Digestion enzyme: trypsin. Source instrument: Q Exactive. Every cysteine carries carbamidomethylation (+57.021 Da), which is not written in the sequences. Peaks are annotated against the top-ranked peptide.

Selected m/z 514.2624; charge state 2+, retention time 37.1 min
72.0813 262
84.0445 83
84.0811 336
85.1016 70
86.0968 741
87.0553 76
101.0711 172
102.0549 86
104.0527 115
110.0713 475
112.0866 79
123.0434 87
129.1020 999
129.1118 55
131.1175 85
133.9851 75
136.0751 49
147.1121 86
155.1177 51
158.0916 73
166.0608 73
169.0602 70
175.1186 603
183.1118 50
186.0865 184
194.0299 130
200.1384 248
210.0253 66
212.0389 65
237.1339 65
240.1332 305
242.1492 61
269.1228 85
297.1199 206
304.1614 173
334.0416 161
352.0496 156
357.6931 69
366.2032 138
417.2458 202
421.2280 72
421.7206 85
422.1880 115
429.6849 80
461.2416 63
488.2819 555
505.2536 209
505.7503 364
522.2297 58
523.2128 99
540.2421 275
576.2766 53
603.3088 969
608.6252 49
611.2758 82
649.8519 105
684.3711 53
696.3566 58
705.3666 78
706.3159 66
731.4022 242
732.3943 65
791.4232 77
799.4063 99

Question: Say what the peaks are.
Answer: 84.0445 [a1]; 84.0811 [imm. K-NH3]; 86.0968 [imm. L/I]; 101.0711 [imm. Q]; 102.0549 [imm. E]; 112.0866 [imm. R-NH3]; 129.1118 [imm. R]; 158.0916 [y1-NH3]; 169.0602 [b2]; 175.1186 [y1]; 186.0865 [internal GQ]; 269.1228 [a3]; 297.1199 [b3]; 304.1614 [y2]; 357.6931 [y6-NH3 2+]; 366.2032 [y6 2+]; 417.2458 [y3]; 421.2280 [y7-H2O 2+]; 421.7206 [y7-NH3 2+]; 488.2819 [y4]; 505.2536 [precursor-H2O 2+]; 505.7503 [precursor-NH3 2+]; 522.2297 [b5-H2O]; 523.2128 [b5-NH3]; 540.2421 [b5]; 603.3088 [y5]; 611.2758 [b6]; 731.4022 [y6]

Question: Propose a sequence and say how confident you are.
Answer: [Gln->pyro-Glu]-QGQKDALER, probability 0.99

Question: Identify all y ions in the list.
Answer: y1, y2, y3, y4, y5 and y6.